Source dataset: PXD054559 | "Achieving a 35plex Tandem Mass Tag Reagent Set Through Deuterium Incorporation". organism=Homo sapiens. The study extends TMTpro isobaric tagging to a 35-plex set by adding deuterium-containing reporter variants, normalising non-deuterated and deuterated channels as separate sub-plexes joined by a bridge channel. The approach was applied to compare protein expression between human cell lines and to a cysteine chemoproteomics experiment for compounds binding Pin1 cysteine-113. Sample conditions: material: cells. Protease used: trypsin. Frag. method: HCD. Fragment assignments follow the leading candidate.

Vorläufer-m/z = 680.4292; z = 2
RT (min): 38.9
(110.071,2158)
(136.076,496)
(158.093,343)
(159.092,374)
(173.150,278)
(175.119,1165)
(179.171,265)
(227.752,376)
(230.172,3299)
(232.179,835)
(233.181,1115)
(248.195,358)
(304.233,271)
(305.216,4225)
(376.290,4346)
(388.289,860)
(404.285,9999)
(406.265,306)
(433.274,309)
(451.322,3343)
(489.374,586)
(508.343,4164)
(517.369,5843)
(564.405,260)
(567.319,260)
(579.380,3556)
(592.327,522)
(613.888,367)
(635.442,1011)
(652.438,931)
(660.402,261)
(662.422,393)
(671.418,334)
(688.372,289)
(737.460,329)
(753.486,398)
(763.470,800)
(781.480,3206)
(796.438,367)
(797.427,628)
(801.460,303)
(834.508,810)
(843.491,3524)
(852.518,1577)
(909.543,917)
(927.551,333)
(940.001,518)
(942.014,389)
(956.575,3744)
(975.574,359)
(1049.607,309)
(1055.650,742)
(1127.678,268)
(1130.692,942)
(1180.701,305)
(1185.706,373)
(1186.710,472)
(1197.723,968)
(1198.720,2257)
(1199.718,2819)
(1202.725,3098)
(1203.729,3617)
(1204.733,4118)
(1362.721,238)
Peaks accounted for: Imm-Y (136.076), whole tag (305.216), a1+ (376.290), b1+ (404.285), y1+ (451.322), a2+ (489.374), y2+ (508.343), b2+ (517.369), y3+ (579.380), a3+ (652.438), b3-H2O+ (662.422), a4+ (753.486), b4-H2O+ (763.470), b4+ (781.480), b5-H2O+ (834.508), y5+ (843.491), b5+ (852.518), b6+ (909.543), y6+ (956.575)
Rank 1: (tmtpro)-VLYTAGK(tmtpro) 99%
Precursor error: +1.4 ppm | Matched intensity: 57% | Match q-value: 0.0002 | Source protein: Intraflagellar transport protein 80 homolog (IFT80, Q9P2H3) | Position in protein: 162-168 | Order not shown by the fragments: Y3-T4